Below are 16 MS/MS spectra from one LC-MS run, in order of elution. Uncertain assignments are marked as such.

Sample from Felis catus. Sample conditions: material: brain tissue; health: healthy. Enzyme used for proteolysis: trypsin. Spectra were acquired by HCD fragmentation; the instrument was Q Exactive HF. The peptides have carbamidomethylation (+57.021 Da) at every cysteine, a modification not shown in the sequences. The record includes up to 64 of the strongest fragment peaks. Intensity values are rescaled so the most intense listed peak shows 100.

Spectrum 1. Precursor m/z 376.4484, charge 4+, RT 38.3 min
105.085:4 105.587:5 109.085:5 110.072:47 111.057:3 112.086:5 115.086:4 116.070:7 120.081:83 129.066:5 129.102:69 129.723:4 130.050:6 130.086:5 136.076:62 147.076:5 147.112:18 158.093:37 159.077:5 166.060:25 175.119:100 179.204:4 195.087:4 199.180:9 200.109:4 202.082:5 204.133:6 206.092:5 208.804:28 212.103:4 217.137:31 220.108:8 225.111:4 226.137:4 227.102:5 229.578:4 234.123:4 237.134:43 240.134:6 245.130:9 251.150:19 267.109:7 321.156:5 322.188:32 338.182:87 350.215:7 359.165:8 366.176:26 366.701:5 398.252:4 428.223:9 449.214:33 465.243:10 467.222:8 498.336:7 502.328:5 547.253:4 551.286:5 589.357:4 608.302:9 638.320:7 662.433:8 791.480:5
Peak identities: y(1)+ 175.119, y(2)+ 338.182, y(3)+ 467.222, b(2)+ 237.134, b(3)+ 366.176, b(4)++ 240.134, b(5)+ 608.302, y(1)-NH3+ 158.093, y(2)-NH3+ 321.156, y(3)-H2O+ 449.214, y(3)-H2O++ 225.111, HE internal 267.109, imm(H) 110.072, imm(R-NH3) 112.086, imm(Y) 136.076
Interpretation: VHELEKLDAEYR as its M+1 isotope
Confidence in the match: confident, 99%
Close rivals: none
Elemental formula: C66H104N18O22 | Intensity explained: 48% | Taxon: Felis catus

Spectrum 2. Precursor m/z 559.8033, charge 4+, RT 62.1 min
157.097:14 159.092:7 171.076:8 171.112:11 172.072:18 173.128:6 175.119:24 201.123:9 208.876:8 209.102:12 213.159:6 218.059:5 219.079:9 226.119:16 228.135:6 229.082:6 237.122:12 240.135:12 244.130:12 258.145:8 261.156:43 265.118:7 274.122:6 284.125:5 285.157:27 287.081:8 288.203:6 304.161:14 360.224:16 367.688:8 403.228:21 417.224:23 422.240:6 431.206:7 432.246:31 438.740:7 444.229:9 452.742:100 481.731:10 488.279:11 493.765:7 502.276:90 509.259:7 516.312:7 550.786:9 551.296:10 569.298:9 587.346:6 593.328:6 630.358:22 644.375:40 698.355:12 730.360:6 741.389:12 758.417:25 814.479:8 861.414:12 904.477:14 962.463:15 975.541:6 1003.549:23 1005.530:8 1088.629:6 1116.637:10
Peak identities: y(2)+ 261.156, y(3)+ 360.224, y(6)+ 644.375, y(8)+ 814.479, b(4)+ 509.259, b(6)++ 367.688, b(7)++ 417.224, b(8)+ 904.477, b(8)++ 452.742, b(9)+ 1003.549, b(9)++ 502.276, b(10)+ 1116.637, y(2)-NH3+ 244.130, b(8)-NH3++ 444.229, b(9)-NH3++ 493.765, b(14)-H2O++ 730.360, a(10)+ 1088.629, VA internal 171.112, GN internal 172.072, VI internal 213.159, CG internal 218.059, PQ internal 226.119, QV internal 228.135, SGL-H2O internal 240.135, SGL internal 258.145, IC internal 274.122, LGN internal 285.157
Interpretation: TNHRPQVAVICGSGLGNLVNK as its M+2 isotope
Confidence in the match: confident, 99%
Close rivals: none
Elemental formula: C94H160N32O29S | Intensity explained: 57% | Taxon: Felis catus

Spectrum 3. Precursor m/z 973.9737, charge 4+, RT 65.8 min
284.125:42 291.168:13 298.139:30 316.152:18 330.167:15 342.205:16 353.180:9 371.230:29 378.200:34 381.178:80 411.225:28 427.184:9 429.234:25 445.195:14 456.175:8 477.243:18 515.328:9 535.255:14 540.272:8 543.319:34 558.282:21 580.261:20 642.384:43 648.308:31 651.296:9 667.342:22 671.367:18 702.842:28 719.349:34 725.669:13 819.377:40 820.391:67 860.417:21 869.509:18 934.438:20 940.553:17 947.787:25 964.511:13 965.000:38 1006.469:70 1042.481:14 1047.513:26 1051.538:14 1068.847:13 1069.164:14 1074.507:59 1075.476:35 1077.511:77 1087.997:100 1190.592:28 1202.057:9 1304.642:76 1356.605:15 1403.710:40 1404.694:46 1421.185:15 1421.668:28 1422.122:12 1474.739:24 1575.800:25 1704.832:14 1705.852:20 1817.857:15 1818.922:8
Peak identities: y(3)+ 291.168, y(4)+ 378.200, y(6)+ 580.261, y(7)+ 651.296, y(14)+ 1404.694, y(14)++ 702.842, y(17)++ 860.417, y(21)++ 1087.997, y(21)+++ 725.669, y(23)++ 1202.057, y(28)++ 1421.668, y(31)+++ 1042.481, b(3)+ 342.205, b(4)+ 429.234, b(6)+ 671.367, b(10)+ 1051.538, b(4)-H2O+ 411.225, PGE internal 284.125, LDS-H2O internal 298.139, LDS internal 316.152, SLE internal 330.167, EPPG internal 381.178, DSLE internal 445.195, PEND internal 456.175, PPGEPG internal 535.255
Interpretation: LLDSLEPPGEPGPSTN[+0.9840]IPENDTVDGRDEKPAASDSSGK
Confidence in the match: possible, 60%
Close rivals: LLDSLEPPGEPGPSTNIPENDTVDGRDEKPAASDSSGK as its M+1 isotope (unlikely, 25%)
Either deamidation, or the instrument picked a heavier isotope.
Taxon: Felis catus

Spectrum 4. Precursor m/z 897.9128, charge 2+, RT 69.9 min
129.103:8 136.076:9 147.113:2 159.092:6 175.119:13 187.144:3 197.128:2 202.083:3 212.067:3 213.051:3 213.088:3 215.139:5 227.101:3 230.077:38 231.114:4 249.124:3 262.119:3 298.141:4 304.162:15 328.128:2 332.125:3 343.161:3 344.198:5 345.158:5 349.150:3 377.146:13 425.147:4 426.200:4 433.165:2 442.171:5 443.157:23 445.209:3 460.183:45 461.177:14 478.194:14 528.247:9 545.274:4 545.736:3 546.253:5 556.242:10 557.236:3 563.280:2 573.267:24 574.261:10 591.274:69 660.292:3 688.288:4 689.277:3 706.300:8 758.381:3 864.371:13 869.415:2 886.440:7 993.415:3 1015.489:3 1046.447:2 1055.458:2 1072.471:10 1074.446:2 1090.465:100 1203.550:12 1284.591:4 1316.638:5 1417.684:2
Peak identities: y(1)+ 175.119, b(6)+ 574.261, y(10)-NH3+ 1203.550, b(6)-H2O+ 556.242, b(6)-NH3+ 557.236
Interpretation: GSRASDSCRPSARACR as its M+1 isotope
Confidence in the match: unlikely, 35%
Close rivals: none of these (likely, 65%)

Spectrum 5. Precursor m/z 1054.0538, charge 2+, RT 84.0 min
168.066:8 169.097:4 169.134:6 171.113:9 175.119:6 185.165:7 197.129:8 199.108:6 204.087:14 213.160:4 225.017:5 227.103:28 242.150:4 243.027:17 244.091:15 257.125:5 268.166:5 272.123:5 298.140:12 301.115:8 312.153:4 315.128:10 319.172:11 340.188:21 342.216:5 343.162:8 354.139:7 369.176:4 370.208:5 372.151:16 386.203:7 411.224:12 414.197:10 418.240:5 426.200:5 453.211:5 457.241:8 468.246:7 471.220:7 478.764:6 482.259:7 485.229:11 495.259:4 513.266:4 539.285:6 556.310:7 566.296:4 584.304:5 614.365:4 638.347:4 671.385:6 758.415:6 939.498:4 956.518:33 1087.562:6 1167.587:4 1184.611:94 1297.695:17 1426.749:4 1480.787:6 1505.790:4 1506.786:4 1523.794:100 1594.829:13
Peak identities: y(1)+ 175.119, y(3)+ 319.172, y(4)+ 418.240, y(6)+ 614.365, y(7)+ 671.385, y(8)+ 758.415, y(10)+ 956.518, y(11)+ 1087.562, y(12)+ 1184.611, y(13)+ 1297.695, y(14)+ 1426.749, y(15)+ 1523.794, y(16)+ 1594.829, b(2)+ 171.113, b(6)+ 513.266, b(7)+ 584.304, y(10)-NH3+ 939.498, y(12)-NH3+ 1167.587, y(15)-H2O+ 1505.790, b(6)-H2O+ 495.259, b(7)-H2O+ 566.296, a(7)+ 556.310, AP internal 169.097, PV-CO internal 169.134, IV-CO internal 185.165, PV internal 197.129, PT internal 199.108, IV internal 213.160, PE internal 227.103, N[+0.9840]GA internal 244.091, VN[+0.9840]G internal 272.123, APE internal 298.140, N[+0.9840]GAA internal 315.128, PEL internal 340.188, VN[+0.9840]GA internal 343.162, AAPE internal 369.176, APEL internal 411.224, PTSGPV internal 539.285, y(15)-H2O+ 13C 1506.786
Interpretation: GIVN[+0.9840]GAAPELPMPTSGPVVGSR
Confidence in the match: probable, 95%
Close rivals: none
Elemental formula: C91H151N25O30S | Intensity explained: 73% | Taxon: Felis catus

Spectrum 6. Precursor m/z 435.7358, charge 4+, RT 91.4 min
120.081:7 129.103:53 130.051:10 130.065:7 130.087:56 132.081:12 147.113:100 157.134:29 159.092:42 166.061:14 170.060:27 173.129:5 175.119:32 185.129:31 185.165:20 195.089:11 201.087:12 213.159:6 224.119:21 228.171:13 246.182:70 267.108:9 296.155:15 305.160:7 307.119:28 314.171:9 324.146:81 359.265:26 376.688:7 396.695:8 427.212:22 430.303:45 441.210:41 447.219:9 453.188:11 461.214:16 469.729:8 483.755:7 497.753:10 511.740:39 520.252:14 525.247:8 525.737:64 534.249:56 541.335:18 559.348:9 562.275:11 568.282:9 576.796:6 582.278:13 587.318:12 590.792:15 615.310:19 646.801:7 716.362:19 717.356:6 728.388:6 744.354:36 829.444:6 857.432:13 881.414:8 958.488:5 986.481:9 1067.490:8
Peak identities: y(1)+ 147.113, y(2)+ 246.182, y(3)+ 359.265, y(4)+ 430.303, y(5)+ 559.348, b(2)+ 324.146, b(3)+ 453.188, b(7)++ 469.729, b(8)+ 1067.490, b(8)++ 534.249, b(9)++ 590.792, y(1)-H2O+ 129.103, y(1)-NH3+ 130.087, y(2)-H2O+ 228.171, y(5)-H2O+ 541.335, b(6)-NH3++ 396.695, b(7)-NH3++ 461.214, b(8)-H2O++ 525.247, b(8)-NH3++ 525.737, b(9)-NH3++ 582.278, b(10)-NH3++ 646.801, a(2)+ 296.155, AL-CO internal 157.134, AL internal 185.129, LV-CO internal 185.165, EA internal 201.087, LV internal 213.159, HE internal 267.108, LEA internal 314.171, imm(W) 159.092
Interpretation: WHESIREELEALVK as its M+1 isotope
Confidence in the match: confident, 99%
Close rivals: none
Elemental formula: C78H123N21O24 | Intensity explained: 63% | Taxon: Felis catus

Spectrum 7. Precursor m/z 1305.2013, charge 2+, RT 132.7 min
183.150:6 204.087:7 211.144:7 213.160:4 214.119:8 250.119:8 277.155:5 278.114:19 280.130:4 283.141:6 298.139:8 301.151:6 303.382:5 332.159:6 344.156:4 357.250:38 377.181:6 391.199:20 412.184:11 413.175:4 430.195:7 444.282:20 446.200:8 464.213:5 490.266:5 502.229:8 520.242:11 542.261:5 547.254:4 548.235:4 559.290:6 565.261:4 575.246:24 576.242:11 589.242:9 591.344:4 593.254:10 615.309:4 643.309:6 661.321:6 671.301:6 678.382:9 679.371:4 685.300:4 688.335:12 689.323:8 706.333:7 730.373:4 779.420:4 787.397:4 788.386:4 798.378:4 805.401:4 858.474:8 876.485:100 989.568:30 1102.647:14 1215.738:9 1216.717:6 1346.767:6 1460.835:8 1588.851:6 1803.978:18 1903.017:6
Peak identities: y(3)+ 357.250, y(4)+ 444.282, y(5)+ 591.344, y(6)+ 678.382, y(7)+ 779.420, y(8)+ 876.485, y(9)+ 989.568, y(10)+ 1102.647, y(11)+ 1215.738, y(12)+ 1346.767, y(13)+ 1460.835, y(14)+ 1588.851, y(16)+ 1803.978, y(17)+ 1903.017, b(4)+ 430.195, b(5)+ 593.254, b(6)+ 706.333, b(7)+ 805.401, y(8)-H2O+ 858.474, b(3)-H2O+ 298.139, b(4)-H2O+ 412.184, b(5)-H2O+ 575.246, b(6)-H2O+ 688.335, b(6)-NH3+ 689.323, b(7)-H2O+ 787.397, b(7)-NH3+ 788.386, a(5)+ 565.261, LP-CO internal 183.150, LP internal 211.144, LV internal 213.160, VN internal 214.119, NY-CO internal 250.119, YL internal 277.155, NY internal 278.114, SVN-H2O internal 283.141, SVN internal 301.151, FSP internal 332.159, SQQ internal 344.156, VNY internal 377.181, NYL internal 391.199, SVNY internal 464.213, VNYL internal 490.266, PTSFS internal 520.242
Interpretation: ESVNYLVSQQNMLLLPTSFSPLK as its M+1 isotope
Confidence in the match: confident, 99%
Close rivals: none
Elemental formula: C118H190N28O36S | Intensity explained: 81% | Taxon: Felis catus

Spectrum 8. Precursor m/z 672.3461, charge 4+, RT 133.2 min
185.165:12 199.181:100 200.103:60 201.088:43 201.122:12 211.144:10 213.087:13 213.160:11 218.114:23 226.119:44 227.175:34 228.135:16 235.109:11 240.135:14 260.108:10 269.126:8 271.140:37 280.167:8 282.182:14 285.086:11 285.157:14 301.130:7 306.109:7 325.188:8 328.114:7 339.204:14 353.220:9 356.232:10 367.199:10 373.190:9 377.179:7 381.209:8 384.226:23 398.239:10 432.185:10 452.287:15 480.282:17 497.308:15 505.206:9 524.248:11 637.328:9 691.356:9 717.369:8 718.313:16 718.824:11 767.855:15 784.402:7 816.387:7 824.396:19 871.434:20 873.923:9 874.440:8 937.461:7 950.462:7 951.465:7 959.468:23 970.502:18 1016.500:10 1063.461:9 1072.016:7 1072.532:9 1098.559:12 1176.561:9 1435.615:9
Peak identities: nothing assigned
Interpretation: no reliable match

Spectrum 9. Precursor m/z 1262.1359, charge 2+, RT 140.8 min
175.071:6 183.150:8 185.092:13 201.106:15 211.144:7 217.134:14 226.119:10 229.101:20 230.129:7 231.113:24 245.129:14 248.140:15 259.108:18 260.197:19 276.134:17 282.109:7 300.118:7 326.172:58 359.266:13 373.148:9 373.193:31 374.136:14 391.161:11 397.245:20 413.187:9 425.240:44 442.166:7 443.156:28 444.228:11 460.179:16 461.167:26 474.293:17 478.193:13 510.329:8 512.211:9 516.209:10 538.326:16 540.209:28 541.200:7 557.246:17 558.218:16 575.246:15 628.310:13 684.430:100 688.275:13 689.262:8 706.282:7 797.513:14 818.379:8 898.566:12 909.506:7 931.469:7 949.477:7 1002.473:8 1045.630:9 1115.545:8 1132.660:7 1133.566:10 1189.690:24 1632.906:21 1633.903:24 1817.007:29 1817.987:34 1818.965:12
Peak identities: y(2)+ 260.197, y(3)+ 359.266, y(4)+ 474.293, y(6)+ 684.430, y(7)+ 797.513, y(8)+ 898.566, y(9)+ 1045.630, y(10)+ 1132.660, y(11)+ 1189.690, y(15)+ 1632.906, b(2)+ 276.134, b(3)+ 391.161, b(4)+ 478.193, b(5)+ 575.246, b(6)+ 706.282, b(2)-NH3+ 259.108, b(3)-H2O+ 373.148, b(3)-NH3+ 374.136, b(4)-H2O+ 460.179, b(4)-NH3+ 461.167, b(5)-NH3+ 558.218, b(6)-H2O+ 688.275, b(6)-NH3+ 689.262, a(2)+ 248.140, LP-CO internal 183.150, SP internal 185.092, PM-CO internal 201.106, LP internal 211.144, PF-CO internal 217.134, PM internal 229.101, PF internal 245.129, DSP-H2O internal 282.109, DSP internal 300.118, PLD internal 326.172, SPMP internal 413.187, PLDV internal 425.240, PFQA internal 444.228, PLDVI internal 538.326, PSPFQA internal 628.310, y(15)+ 13C 1633.903
Interpretation: QFDSPMPSPFQAGSFTLPLDVIK as its M+1 isotope
Confidence in the match: probable, 85%
Close rivals: none of these (unlikely, 15%)
Elemental formula: C117H176N26O34S | Intensity explained: 68% | Taxon: Felis catus

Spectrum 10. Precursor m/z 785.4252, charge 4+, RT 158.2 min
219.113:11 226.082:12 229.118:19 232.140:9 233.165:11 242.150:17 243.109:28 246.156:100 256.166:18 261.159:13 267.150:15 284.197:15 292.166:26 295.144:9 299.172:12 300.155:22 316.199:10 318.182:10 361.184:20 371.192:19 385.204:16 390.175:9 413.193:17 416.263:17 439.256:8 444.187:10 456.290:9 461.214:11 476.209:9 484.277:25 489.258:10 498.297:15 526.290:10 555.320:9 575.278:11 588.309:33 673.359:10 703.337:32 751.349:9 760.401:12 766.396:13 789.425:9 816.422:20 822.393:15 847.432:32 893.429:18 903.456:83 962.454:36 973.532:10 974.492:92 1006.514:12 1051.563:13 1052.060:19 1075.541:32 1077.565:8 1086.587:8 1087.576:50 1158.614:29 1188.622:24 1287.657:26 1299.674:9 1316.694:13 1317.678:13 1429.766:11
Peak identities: y(2)+ 246.156, y(3)+ 361.184, y(4)+ 476.209, y(5)+ 575.278, y(7)+ 760.401, y(8)+ 847.432, y(9)+ 962.454, y(10)+ 1075.541, y(11)+ 1188.622, y(12)+ 1316.694, y(13)+ 1429.766, y(14)+++ 526.290, y(19)++ 1051.563, b(3)+ 299.172, y(12)-NH3+ 1299.674, FAV internal 318.182, NQF internal 390.175, ANQF internal 461.214, PVTDLF internal 673.359, y(19)++ 13C 1052.060
Interpretation: LANQFAVYKPVTDLFLQLLDSGKVDDAR as its M+2 isotope
Confidence in the match: likely, 75%
Close rivals: LAN[+0.9840]QFAVYKPVTDLFLQLLDSGKVDDAR as its M+1 isotope (unlikely, 15%); LANQ[+0.9840]FAVYKPVTDLFLQLLDSGKVDDAR as its M+1 isotope (unlikely, 5%)
Either deamidation, or the instrument picked a heavier isotope.
Taxon: Felis catus

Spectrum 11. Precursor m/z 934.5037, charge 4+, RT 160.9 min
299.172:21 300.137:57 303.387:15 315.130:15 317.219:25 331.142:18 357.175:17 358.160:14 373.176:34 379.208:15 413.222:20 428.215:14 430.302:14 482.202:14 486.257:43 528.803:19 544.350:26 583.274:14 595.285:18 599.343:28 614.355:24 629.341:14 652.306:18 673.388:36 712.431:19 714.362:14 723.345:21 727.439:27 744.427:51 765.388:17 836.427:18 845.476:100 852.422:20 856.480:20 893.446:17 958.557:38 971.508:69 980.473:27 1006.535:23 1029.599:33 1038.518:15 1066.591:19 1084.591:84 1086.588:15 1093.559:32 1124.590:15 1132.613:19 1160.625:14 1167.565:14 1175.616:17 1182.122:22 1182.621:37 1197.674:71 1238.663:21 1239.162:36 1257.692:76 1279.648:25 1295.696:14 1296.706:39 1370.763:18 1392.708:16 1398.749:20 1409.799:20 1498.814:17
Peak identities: y(3)+ 317.219, y(4)+ 430.302, y(5)+ 544.350, y(6)+ 673.388, y(7)+ 744.427, y(8)+ 845.476, y(9)+ 958.557, y(10)+ 1029.599, y(11)+ 1160.625, y(12)+ 1257.692, y(12)++ 629.341, y(13)+ 1370.763, y(14)+ 1498.814, y(22)++ 1175.616, b(4)+ 373.176, b(5)+ 486.257, b(6)+ 614.355, b(7)+ 727.439, b(8)+ 856.480, b(9)+ 971.508, b(10)+ 1084.591, b(11)+ 1197.674, b(11)++ 599.343, b(21)++ 1182.122, b(22)++ 1238.663, b(10)-H2O+ 1066.591, NLA internal 299.172, PMA internal 300.137, AEN internal 315.130, WSG internal 331.142, ENL internal 357.175, LED internal 358.160, QHI internal 379.208, LPMA internal 413.222, AENL internal 428.215, TDQH internal 482.202, b(21)++ 13C 1182.621, b(22)++ 13C 1239.162
Interpretation: LGSDLKLEDILWSGLTDQHIQLPMAITAENLAVK as its M+2 isotope
Confidence in the match: probable, 90%
Close rivals: LGSDLKLEDILWSGLTDQ[+0.9840]HIQLPMAITAENLAVK as its M+1 isotope (unlikely, 10%)
Either deamidation, or the instrument picked a heavier isotope.
Elemental formula: C167H274N42O52S | Intensity explained: 71% | Taxon: Felis catus

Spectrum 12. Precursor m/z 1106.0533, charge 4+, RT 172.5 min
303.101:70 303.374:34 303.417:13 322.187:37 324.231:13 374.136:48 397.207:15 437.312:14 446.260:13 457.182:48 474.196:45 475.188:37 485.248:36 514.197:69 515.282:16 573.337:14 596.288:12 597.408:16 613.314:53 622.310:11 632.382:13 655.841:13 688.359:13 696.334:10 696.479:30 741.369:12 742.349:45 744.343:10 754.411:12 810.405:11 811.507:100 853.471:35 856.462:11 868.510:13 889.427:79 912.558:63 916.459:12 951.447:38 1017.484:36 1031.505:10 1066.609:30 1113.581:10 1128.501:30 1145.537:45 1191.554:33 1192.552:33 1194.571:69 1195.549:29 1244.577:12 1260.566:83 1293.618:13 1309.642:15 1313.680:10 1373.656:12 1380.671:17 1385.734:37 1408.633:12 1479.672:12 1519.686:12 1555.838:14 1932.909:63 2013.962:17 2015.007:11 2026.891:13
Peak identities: y(2)+ 322.187, y(3)+ 485.248, y(4)+ 613.314, y(5)+ 742.349, y(6)+ 889.427, y(7)+ 1017.484, y(8)+ 1145.537, y(9)+ 1260.566, y(10)+ 1373.656, y(15)+ 1932.909, b(5)+ 597.408, b(6)+ 696.479, b(7)+ 811.507, b(8)+ 912.558, b(10)+ 1066.609, b(13)+ 1385.734, b(15)+ 1555.838, y(4)-NH3+ 596.288, y(8)-NH3+ 1128.501, y(11)-NH3+ 1519.686, y(18)-NH3++ 1195.549, PVAE internal 397.207, PGFGD internal 474.196
Interpretation: LRLTIVDTPGFGDAVNNTECWKPVAEYIDQQFEQYFR as its M+1 isotope
Confidence in the match: possible, 50%
Close rivals: LRLTIVDTPGFGDAVNN[+0.9840]TECWKPVAEYIDQQFEQYFR (unlikely, 20%); LRLTIVDTPGFGDAVN[+0.9840]NTECWKPVAEYIDQQFEQYFR (unlikely, 20%)
Either deamidation, or the instrument picked a heavier isotope.

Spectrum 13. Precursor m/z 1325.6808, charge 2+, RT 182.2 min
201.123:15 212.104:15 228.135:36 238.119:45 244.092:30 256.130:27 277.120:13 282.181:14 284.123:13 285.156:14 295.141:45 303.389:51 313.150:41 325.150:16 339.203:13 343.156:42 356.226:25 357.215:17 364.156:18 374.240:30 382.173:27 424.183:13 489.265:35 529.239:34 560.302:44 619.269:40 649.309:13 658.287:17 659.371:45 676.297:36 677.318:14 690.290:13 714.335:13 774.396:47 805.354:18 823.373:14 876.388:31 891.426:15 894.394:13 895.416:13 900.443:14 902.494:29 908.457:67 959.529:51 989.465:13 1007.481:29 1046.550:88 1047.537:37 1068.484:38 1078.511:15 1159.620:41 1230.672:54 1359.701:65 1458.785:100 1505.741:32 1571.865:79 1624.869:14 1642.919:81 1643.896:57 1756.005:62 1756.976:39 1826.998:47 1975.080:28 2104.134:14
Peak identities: y(3)+ 374.240, y(4)+ 489.265, y(5)+ 560.302, y(6)+ 659.371, y(7)+ 774.396, y(8)+ 902.494, y(9)+ 959.529, y(10)+ 1046.550, y(11)+ 1159.620, y(12)+ 1230.672, y(13)+ 1359.701, y(14)+ 1458.785, y(15)+ 1571.865, y(16)+ 1642.919, y(17)+ 1756.005, y(18)+ 1826.998, b(3)+ 212.104, b(4)+ 313.150, b(7)+ 676.297, b(8)+ 823.373, b(9)+ 894.394, b(10)+ 1007.481, b(11)+ 1078.511, y(3)-H2O+ 356.226, y(3)-NH3+ 357.215, y(16)-H2O+ 1624.869, b(4)-H2O+ 295.141, b(5)-H2O+ 382.173, b(6)-H2O+ 529.239, b(7)-H2O+ 658.287, b(8)-H2O+ 805.354, b(9)-H2O+ 876.388, b(10)-H2O+ 989.465, a(4)+ 285.156, LS internal 201.123, QV internal 228.135, PGT-H2O internal 238.119, DQ internal 244.092, PGT internal 256.130, FE internal 277.120, FEF internal 424.183, PGTSFE internal 619.269
Interpretation: GPGTSFEFALAIVEALSGKDVADQVK as its M+1 isotope
Confidence in the match: likely, 70%
Close rivals: none of these (unlikely, 30%)

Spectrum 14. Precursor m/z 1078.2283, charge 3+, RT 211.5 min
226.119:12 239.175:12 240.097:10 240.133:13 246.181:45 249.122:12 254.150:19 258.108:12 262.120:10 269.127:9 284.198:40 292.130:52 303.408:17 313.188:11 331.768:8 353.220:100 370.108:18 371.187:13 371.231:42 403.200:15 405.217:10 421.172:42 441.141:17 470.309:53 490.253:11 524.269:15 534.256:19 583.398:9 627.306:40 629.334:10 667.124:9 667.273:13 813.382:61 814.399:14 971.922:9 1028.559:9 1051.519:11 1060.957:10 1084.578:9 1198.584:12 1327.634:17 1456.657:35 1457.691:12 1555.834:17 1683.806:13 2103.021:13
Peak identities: y(2)+ 246.181, y(4)+ 490.253, y(5)+ 627.306, y(6)+ 813.382, y(10)+ 1198.584, y(11)+ 1327.634, y(12)+ 1456.657, y(14)+ 1683.806, y(18)++ 1051.519, b(3)+ 284.198, b(4)+ 371.231, y(9)-NH3++ 534.256, b(4)-H2O+ 353.220, QE-H2O internal 240.097, TF internal 249.122, QE internal 258.108, FN internal 262.120, YQ internal 292.130, IYQ internal 405.217, YQE internal 421.172
Interpretation: GLLSIYQELLGLTFNLEENATVWHEDVK as its M+1 isotope
Confidence in the match: probable, 85%
Close rivals: none of these (unlikely, 15%)
Elemental formula: C148H227N35O46 | Intensity explained: 62% | Taxon: Felis catus

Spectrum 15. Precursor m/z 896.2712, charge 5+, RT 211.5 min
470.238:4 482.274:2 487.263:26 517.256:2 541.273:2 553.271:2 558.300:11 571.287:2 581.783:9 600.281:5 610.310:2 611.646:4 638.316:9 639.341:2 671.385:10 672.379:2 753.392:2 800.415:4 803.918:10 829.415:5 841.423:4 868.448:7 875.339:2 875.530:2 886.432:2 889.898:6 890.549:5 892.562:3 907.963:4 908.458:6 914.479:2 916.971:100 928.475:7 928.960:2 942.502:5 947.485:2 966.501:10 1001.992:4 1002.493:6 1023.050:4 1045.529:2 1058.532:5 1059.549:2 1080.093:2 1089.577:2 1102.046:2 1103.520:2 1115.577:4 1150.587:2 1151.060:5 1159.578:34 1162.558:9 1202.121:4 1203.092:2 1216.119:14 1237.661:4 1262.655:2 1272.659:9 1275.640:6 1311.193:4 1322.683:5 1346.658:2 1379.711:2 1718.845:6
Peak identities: y(4)+ 487.263, y(5)+ 558.300, y(6)+ 671.385, y(7)+ 800.415, y(8)+ 947.485, y(10)+ 1115.577, y(11)+ 1262.655, y(13)++ 753.392, y(14)++ 803.918, y(15)++ 868.448, y(16)++ 916.971, y(16)+++ 611.646, y(17)++ 966.501, y(18)++ 1023.050, b(4)+ 482.274, b(7)+ 829.415, b(8)+ 942.502, b(9)+ 1089.577, b(11)+ 1275.640, b(11)++ 638.316, b(16)+ 1718.845, b(17)++ 928.475, b(18)++ 1001.992, b(19)++ 1058.532, b(20)++ 1102.046, b(21)++ 1159.578, b(22)++ 1216.119, b(23)++ 1272.659, y(4)-NH3+ 470.238, y(5)-NH3+ 541.273, y(16)-H2O++ 907.963, y(16)-NH3++ 908.458, b(21)-NH3++ 1151.060, PETSR internal 571.287, b(18)++ 13C 1002.493
Interpretation: IPDRPYSLFEGMAGAIHFLSDILVPETSRFPAFELAPSQR as its M+2 isotope
Confidence in the match: confident, 99%
Close rivals: none
Elemental formula: C206H312N52O58S | Intensity explained: 78% | Taxon: Felis catus

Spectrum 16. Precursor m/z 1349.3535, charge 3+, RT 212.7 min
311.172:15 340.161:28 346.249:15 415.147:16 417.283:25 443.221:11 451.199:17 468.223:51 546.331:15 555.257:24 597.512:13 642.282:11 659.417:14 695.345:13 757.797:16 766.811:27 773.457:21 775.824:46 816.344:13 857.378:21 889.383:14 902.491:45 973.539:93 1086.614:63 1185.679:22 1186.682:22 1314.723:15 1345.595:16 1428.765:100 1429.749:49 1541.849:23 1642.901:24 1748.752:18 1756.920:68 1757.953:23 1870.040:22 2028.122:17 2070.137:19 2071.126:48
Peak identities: y(3)+ 346.249, y(4)+ 417.283, y(5)+ 546.331, y(6)+ 659.417, y(7)+ 773.457, y(8)+ 902.491, y(9)+ 973.539, y(10)+ 1086.614, y(11)+ 1185.679, y(12)+ 1314.723, y(13)+ 1428.765, y(14)+ 1541.849, y(15)+ 1642.901, y(16)+ 1756.920, y(17)+ 1870.040, y(19)+ 2070.137, b(7)+ 695.345, b(13)+ 1345.595, PGGQ internal 340.161, NTIN internal 443.221, y(11)+ 13C 1186.682, y(19)+ 13C 2071.126
Interpretation: NLPGGQQSSSQNFSEDTVVSLLNTINEVIAENLEAAKK as its M+1 isotope
Confidence in the match: likely, 75%
Close rivals: NLPGGQQSSSQNFSEDTVVSLLN[+0.9840]TINEVIAENLEAAKK (unlikely, 10%); none of these (unlikely, 15%)
Either deamidation, or the instrument picked a heavier isotope.
Taxon: Felis catus